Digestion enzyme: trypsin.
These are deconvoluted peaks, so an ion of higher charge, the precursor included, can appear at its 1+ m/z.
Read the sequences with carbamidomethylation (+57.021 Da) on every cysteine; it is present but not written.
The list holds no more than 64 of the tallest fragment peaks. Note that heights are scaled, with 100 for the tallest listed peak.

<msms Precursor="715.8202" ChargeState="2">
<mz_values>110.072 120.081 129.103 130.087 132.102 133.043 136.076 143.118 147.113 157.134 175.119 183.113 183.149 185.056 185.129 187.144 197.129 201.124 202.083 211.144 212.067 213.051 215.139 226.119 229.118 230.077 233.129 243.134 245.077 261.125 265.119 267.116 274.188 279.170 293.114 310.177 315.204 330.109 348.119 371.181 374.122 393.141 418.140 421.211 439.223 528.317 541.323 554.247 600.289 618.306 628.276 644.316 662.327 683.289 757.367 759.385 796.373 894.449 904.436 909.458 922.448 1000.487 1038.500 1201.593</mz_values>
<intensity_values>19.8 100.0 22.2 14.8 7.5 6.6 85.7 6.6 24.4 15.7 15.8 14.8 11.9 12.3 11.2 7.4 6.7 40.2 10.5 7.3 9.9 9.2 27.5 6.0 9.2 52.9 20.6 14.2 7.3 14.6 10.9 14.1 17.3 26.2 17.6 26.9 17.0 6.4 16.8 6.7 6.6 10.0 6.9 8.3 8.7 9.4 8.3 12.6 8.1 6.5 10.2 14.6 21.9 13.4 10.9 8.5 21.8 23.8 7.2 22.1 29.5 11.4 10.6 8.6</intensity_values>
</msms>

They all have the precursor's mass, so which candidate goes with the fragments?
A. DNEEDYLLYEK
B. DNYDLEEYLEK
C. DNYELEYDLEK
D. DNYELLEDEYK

D fits best. A count of matched b and y ions gives 3 for A, 4 for B, 6 for C and 10 for D.

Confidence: 99%
Fragment assignments:
y1-H2O: 129.103
y1-NH3: 130.087
imm. Y: 136.076
y1: 147.113
a2: 202.083
b2-H2O: 212.067
b2-NH3: 213.051
b2: 230.077
y2: 310.177
internal EDE: 374.122
b3: 393.141
y3-H2O: 421.211
y3: 439.223
y4: 554.247
y5: 683.289
y6: 796.373
y7: 909.458
y8: 1038.500